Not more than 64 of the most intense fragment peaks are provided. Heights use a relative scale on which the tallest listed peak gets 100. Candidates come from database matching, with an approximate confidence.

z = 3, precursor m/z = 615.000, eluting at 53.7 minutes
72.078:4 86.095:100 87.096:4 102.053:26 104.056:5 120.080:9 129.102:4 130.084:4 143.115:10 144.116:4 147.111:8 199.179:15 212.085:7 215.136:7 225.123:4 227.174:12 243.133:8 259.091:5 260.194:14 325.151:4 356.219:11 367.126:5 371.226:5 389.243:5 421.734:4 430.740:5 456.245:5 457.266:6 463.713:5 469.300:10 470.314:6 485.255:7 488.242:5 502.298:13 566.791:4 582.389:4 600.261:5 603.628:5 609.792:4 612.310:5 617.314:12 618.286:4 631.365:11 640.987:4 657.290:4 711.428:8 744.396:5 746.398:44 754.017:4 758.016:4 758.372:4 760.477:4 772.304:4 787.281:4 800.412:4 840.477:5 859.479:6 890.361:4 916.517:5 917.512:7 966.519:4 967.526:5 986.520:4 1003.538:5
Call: LIELLEESGIDELEIK
Confidence: very strong, 99%
Not ruled out: n/a
Modified residues: none; Chemical formula: C82H139N17O30; Bond coverage: 12 of 15; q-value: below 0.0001; Protein: Biotin carboxyl carrier protein of acetyl-CoA carboxylase (accB, Q88QD5)
Peak assignments: 86.10 imm. L/I, 129.10 y1-H2O, 130.08 y1-NH3, 147.11 y1, 199.18 a2, 225.12 int. IE-H2O, 227.17 b2, 243.13 int. IE, 259.09 int. EE, 260.19 y2, 356.22 b3, 371.23 y3-H2O, 389.24 y3, 421.73 y7-NH3++, 469.30 b4, 566.79 y10++, 582.39 b5, 631.37 y5, 711.43 b6, 744.40 y13++, 746.40 y6, 800.41 y14-NH3++, 840.48 b7, 859.48 y7, 966.52 b9-H2O, 986.52 y9-NH3, 1003.54 y9

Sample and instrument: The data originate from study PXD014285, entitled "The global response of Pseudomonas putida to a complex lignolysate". The sample originates from Pseudomonas putida KT2440. Recorded for this sample: strain: KT2440; material: cell pellet; time: 10 hours. Digestion protease: trypsin. Data acquired on 6550 iFunnel Q-TOF LC/MS.